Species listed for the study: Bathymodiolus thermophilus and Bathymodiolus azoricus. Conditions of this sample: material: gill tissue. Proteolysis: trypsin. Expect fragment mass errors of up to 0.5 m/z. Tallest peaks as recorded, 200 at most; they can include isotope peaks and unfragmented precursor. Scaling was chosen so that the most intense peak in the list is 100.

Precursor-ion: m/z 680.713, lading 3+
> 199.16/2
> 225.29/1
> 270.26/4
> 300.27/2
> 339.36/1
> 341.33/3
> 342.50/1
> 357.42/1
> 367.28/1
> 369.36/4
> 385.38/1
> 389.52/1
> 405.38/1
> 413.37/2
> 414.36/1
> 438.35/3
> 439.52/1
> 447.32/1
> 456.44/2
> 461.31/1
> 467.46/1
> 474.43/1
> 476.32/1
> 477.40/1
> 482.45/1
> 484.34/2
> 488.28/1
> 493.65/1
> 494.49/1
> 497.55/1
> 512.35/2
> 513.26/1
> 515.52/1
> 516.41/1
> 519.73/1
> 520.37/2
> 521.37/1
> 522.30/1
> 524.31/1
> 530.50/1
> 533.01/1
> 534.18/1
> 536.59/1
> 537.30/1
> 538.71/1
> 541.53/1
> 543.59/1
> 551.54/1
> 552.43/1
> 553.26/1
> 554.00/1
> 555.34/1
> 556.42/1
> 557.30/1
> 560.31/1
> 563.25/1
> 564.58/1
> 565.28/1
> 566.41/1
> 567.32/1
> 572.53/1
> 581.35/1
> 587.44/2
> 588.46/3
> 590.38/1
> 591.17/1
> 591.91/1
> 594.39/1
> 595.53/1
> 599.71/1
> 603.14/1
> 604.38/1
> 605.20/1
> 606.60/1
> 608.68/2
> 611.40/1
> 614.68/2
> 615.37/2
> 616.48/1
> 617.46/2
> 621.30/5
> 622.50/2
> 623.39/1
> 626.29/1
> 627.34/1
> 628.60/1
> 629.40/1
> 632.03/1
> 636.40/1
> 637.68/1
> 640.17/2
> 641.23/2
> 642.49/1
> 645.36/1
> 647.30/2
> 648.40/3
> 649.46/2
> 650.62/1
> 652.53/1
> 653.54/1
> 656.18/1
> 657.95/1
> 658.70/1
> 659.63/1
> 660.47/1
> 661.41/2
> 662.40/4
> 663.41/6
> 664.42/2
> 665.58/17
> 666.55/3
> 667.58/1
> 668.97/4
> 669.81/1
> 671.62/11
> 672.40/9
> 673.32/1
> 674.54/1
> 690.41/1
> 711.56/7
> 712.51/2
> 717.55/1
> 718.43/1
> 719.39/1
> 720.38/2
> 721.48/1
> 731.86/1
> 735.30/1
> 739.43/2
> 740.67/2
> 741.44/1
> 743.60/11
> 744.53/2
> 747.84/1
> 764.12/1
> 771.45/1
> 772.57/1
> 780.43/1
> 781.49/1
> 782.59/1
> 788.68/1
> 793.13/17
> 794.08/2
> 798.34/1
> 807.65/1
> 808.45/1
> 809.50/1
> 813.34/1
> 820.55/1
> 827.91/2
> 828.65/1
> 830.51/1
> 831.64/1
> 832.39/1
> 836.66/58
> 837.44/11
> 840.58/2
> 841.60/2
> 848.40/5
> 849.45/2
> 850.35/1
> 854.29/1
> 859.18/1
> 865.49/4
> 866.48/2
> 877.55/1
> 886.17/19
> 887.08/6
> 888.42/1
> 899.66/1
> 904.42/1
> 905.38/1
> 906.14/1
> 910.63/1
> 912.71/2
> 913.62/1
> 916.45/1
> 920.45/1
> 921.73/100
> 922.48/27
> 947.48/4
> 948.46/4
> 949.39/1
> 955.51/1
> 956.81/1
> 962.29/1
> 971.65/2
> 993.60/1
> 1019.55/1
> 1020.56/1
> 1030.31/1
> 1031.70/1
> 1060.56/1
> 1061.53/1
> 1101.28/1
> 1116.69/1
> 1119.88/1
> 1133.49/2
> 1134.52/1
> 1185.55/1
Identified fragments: y6 661.41; y8 +GF 865.49; y13^2+ 665.58; y14^2+ +R 743.60; y15^2+ +V 793.13; y16^2+ +S 836.66; y17^2+ +V 886.17; y18^2+ +A 921.73; b3 +VVA 270.26; b4 +V 369.36; b7 +SVR 711.56; b12^2+ 588.46; b19^2+ 947.48; y8-NH3 848.40; y18-H2O^2+ 912.71; b5-H2O 438.35; a4 341.33; b5-H2O 13C 439.52; b7 13C 712.51; y8-NH3 13C 849.45; y8 13C 866.48
Plausible peptides:
1. VVAVSVRPPAAQGFTINGEK [0.99]
Theoretical neutral mass: 2039.1164 Da
Backbone bonds with an ion: 9 of 19
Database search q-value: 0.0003
Measured neutral mass: 2039.117 Da
Order not shown by the fragments: P8-Q12, G13-F14, T15-E19